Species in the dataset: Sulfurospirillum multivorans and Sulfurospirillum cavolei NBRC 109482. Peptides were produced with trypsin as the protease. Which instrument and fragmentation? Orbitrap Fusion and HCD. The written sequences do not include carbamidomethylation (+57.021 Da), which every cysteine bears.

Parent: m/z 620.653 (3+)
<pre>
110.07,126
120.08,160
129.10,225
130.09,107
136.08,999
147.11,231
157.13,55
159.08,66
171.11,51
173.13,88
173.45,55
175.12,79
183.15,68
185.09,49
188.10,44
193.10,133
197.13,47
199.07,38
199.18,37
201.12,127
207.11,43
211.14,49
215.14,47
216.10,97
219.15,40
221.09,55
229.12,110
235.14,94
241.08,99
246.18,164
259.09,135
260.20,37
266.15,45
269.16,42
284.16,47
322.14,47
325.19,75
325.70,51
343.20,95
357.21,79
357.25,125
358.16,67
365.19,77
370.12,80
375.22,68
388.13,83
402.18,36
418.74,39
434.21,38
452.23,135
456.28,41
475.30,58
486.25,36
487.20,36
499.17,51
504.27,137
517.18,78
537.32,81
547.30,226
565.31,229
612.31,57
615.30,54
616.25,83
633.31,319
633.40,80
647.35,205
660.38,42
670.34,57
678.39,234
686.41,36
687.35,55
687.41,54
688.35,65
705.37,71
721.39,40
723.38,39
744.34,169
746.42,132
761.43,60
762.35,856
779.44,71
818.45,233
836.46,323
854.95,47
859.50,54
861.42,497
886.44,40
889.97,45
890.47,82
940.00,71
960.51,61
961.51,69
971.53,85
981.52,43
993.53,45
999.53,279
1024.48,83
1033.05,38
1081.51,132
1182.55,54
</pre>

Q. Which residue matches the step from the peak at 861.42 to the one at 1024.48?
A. Between the peaks lies a gap of 163.06, matching tyrosine (Y), for which the residue mass is 163.06.

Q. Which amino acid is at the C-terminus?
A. K, lysine.

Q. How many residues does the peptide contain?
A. Residue count: 17.

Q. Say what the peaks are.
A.
ion	m/z
immonium H	110.07
y1-H2O	129.10
y1-NH3	130.09
immonium Y	136.08
y1	147.11
int. TG	159.08
int. AV	171.11
int. SI-CO	173.13
int. GY-CO	193.10
int. IT-H2O	197.13
int. SI	201.12
int. IT	215.14
int. GY	221.09
int. VE	229.12
int. EE-H2O	241.08
y2	246.18
int. EE	259.09
int. TGY	322.14
y3-H2O	357.21
int. VEE	358.16
b4	365.19
int. EEE-H2O	370.12
y3	375.22
int. EEE	388.13
b9++	418.74
b5-H2O	434.21
b5	452.23
y4-H2O	486.25
int. VEEE	487.20
y4	504.27
int. EEEE	517.18
a6	537.32
b6-H2O	547.30
b6	565.31
y5-H2O	615.30
y5	633.31
b7-H2O	660.38
b7	678.39
y6-H2O	744.34
b8-H2O	761.43
y6	762.35
b8	779.44
b9-H2O	818.45
b9	836.46
y7	861.42
a10	971.53
b10-H2O	981.52
b10	999.53
y8	1024.48
y9	1081.51
y10	1182.55

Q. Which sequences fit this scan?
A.
1) GAVHSIITGYVEEEEVK, 99%
Further peaks fit a co-eluting peptide: TYHLTAPLSDADITPLK (3+, m/z 619.33): y2 260.20, y3 357.25, b3 402.18, y6 686.41, b6 687.35